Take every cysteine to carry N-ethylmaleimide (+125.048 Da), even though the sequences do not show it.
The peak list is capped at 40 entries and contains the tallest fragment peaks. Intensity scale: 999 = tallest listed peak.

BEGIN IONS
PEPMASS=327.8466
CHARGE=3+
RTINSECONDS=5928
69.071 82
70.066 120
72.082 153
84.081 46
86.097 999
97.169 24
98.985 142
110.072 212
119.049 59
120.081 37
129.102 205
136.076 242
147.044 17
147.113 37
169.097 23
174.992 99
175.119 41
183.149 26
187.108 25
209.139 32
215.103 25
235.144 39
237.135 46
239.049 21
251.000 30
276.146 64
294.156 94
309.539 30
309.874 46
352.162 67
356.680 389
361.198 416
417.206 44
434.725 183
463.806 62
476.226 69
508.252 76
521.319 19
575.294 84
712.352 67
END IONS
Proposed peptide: IGVHVDWR
Confidence: 99%
Error: -1.2 ppm
Intensity explained: 65%
Bond coverage: 6 of 7
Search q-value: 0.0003
Observed mass: 980.518 Da
Residues whose order the peaks leave open: G2-V3
Ion assignments: y1 at 175.119 | y2 at 361.198 | y3 at 476.226 | y4 at 575.294 | y5 at 712.352 | y5²⁺ at 356.680 | y7²⁺ at 434.725 | VD-CO internal at 187.108 | VH-CO internal at 209.139 | VD internal at 215.103 | VH internal at 237.135 | GVH internal at 294.156 | HVD internal at 352.162 | imm V at 72.082 | imm L/I at 86.097 | imm H at 110.072

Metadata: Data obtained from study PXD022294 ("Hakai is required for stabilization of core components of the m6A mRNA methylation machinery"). The sample material stems from Drosophila melanogaster. Sample details: strain: S2R+; material: cells; genotype: control knockdown (lacZ dsRNA). Digestion of the proteins employed trypsin. The spectra come from Q Exactive Plus, and fragmentation was by HCD.